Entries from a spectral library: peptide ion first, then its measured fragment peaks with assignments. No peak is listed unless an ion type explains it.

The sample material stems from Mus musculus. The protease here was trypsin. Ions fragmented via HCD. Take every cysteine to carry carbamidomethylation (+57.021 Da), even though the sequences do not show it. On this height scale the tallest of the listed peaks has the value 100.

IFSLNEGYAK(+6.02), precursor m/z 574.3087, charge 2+
120.081 = 100 = immonium F
135.122 = 9 = y1-H2O
136.076 = 12 = immonium Y
136.107 = 4 = y1-NH3
153.133 = 11 = y1
173.129 = 8 = internal SL-CO
201.124 = 9 = internal SL
207.113 = 4 = internal FS-CO
224.170 = 12 = y2
228.133 = 3 = internal LN
233.165 = 57 = a2
235.108 = 8 = internal FS
244.093 = 9 = internal NE
261.160 = 10 = b2
301.115 = 12 = internal NEG
330.182 = 5 = b3-H2O
387.234 = 8 = y3
444.254 = 16 = y4
464.177 = 3 = internal NEGY
555.287 = 4 = y5-H2O
670.311 = 4 = y6-NH3
687.338 = 10 = y6
800.422 = 4 = y7
887.457 = 31 = y8
1016.505 = 3 = y9-H2O
1034.521 = 12 = y9
How sure: very strong

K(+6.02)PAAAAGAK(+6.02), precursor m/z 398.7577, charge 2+
135.123 = 79 = y1-H2O
136.107 = 16 = y1-NH3
141.103 = 9 = internal PA-CO
153.133 = 16 = y1
169.098 = 13 = internal PA
204.183 = 8 = a2
240.134 = 15 = internal PAA
281.192 = 10 = y3
311.171 = 14 = internal PAAA
331.700 = 15 = y8²⁺
352.228 = 10 = y4
382.210 = 11 = internal PAAAA
494.304 = 15 = y6
565.341 = 44 = y7
662.394 = 100 = y8
How sure: very strong

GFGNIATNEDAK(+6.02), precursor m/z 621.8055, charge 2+
120.081 = 80 = immonium F
135.123 = 32 = y1-H2O
136.106 = 15 = y1-NH3
153.133 = 18 = y1
177.102 = 100 = a2
205.097 = 38 = b2
224.170 = 34 = y2
262.119 = 6 = b3
285.155 = 7 = internal GNI
339.199 = 18 = y3
376.161 = 6 = b4
582.283 = 8 = y5
683.329 = 33 = y6
736.356 = 6 = y7-H2O
754.368 = 61 = y7
867.450 = 16 = y8
1038.510 = 15 = y10
How sure: very strong